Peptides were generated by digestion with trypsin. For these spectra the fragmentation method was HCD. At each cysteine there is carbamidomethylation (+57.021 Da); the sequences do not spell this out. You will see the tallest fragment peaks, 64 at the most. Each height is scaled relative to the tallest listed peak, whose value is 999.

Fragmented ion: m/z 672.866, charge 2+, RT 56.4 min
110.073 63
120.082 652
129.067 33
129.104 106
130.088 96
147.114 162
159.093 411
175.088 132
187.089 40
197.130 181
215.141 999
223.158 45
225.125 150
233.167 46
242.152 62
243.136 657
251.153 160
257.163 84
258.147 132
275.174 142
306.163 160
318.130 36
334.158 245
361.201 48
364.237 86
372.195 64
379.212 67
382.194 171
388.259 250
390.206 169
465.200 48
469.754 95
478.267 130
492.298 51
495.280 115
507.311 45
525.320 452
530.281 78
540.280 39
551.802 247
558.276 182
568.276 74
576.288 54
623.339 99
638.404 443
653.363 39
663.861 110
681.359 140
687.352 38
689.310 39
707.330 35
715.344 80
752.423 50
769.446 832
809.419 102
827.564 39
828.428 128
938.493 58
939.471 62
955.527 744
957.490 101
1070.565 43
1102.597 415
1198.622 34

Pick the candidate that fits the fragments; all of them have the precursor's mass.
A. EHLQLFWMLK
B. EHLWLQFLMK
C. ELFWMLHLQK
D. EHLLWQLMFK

Selected: C, ELFWMLHLQK. Count of matched b and y ions: 2 for A, 2 for B, 16 for C and 2 for D.

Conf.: 99%
Identified fragments: y1 at 147.114, y2 at 275.174, y3 at 388.259, y4 at 525.320, y5 at 638.404, y6 at 769.446, y7 at 955.527, y7 2+ at 478.267, y8 at 1102.597, y8 2+ at 551.802, b2 at 243.136, b3 at 390.206, b4 at 576.288, b5 at 707.330, b8 at 1070.565, b9 at 1198.622, y1-H2O at 129.104, y1-NH3 at 130.088, y2-H2O at 257.163, y2-NH3 at 258.147, y4-H2O at 507.311, y6-NH3 at 752.423, y7-NH3 at 938.493, y7-NH3 2+ at 469.754, b2-H2O at 225.125, b3-H2O at 372.195, b4-H2O at 558.276, b7-H2O at 939.471, a2 at 215.141, precursor-H2O 2+ at 663.861, int. LH-CO at 223.158, int. LQ at 242.152, int. LH at 251.153, int. FW-CO at 306.163, int. WM at 318.130, int. FW at 334.158, int. LHL at 364.237, int. HLQ at 379.212, int. MLH at 382.194, int. FWM at 465.200, int. LHLQ at 492.298, int. MLHL at 495.280, int. WMLH at 568.276, H immonium at 110.073, F immonium at 120.082, W immonium at 159.093